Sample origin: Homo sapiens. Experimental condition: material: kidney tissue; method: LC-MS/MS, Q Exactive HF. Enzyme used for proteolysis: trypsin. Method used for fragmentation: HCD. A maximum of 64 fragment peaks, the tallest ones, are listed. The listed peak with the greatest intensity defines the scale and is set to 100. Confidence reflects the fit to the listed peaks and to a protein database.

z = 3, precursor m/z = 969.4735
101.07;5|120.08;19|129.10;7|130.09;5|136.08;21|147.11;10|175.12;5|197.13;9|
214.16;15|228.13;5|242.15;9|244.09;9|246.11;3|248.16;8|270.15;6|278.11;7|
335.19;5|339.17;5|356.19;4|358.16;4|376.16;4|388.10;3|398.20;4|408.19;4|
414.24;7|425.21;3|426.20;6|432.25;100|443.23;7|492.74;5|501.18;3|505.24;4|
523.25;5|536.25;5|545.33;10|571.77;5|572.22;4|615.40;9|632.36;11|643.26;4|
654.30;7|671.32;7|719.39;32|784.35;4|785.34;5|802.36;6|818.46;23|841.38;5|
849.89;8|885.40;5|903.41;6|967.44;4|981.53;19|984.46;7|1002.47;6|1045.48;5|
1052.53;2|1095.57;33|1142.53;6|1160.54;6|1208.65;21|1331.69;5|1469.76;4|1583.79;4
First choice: QINSPMMTVSAYNNFLNYVSSLPSTK, 99%
Modifications: none; Monoisotopic mass: 2905.3990 Da; Intensity explained: 81%; Cleavages seen: 21 of 25; Protein: Baculoviral IAP repeat-containing protein 1 (NAIP, Q13075); Taxon: Homo sapiens; Precursor neutral mass: 2905.399 Da; Residues whose order the peaks leave open: Q1-I2, P5-M6, S10-A11, N14-F15
Peak identities: 432.25 [y4], 1095.57 [y10], 719.39 [y7], 818.46 [y8], 1208.65 [y11], 136.08 [imm(Y)], 120.08 [imm(F)], 981.53 [y9], 214.16 [a2], 632.36 [y6], 545.33 [y5], 147.11 [y1], 242.15 [b2], 248.16 [y2], 984.46 [b9-18], 443.23 [b4], 654.30 [b6-17], 129.10 [y1-18], 671.32 [b6], 414.24 [y4-18], 278.11 [int YN], 426.20 [b4-17], 802.36 [b7], 1142.53 [b11-18], 1002.47 [b9], 903.41 [b8], 1160.54 [b11], 339.17 [b3-17], 101.07 [a1], 785.34 [b7-17], 885.40 [b8-18], 523.25 [b5-17], 228.13 [int IN], 335.19 [y3], 130.09 [y1-17], 784.35 [b7-18], 1469.76 [y13], 356.19 [b3], 376.16 [int NNF], 1583.79 [y14], 425.21 [b4-18]